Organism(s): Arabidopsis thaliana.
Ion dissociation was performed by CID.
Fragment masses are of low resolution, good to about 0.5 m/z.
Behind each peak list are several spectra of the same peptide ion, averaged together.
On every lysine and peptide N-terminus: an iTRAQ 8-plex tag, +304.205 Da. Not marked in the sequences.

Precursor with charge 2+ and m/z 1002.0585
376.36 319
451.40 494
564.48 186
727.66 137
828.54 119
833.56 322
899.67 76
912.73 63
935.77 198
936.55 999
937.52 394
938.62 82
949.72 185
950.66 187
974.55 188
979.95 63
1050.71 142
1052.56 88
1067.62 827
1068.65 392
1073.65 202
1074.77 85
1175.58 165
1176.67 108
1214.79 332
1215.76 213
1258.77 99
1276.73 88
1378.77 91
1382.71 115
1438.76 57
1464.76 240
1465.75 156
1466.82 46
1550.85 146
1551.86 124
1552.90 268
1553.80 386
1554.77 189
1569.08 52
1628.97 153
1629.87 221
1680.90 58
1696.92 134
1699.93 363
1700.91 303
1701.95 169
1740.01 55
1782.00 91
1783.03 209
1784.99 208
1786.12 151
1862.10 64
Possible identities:
- AYSYFPAATYLK | 99%
Formula: C83[13C]14H143N19[15N]2O24; Backbone bonds with an ion: 9 of 11; Source protein: EP1-like glycoprotein 2 (At1g78830, Q9ZVA2); Position in protein: 305-316; Protein's organism: Arabidopsis thaliana; Residues whose order the peaks leave open: S3-Y4, P6-A7
Assigned peaks: 376.36 b1, 451.40 y1, 564.48 y2, 727.66 y3, 828.54 y4, 899.67 y5, 936.55 b5, 937.52 b5 13C, 1050.71 y7-NH3, 1067.62 y7, 1068.65 y7 13C, 1175.58 b8, 1176.67 b8 13C, 1214.79 y8, 1215.76 y8 13C, 1258.77 b9-H2O, 1276.73 b9, 1464.76 y10, 1465.75 y10 13C, 1552.90 b11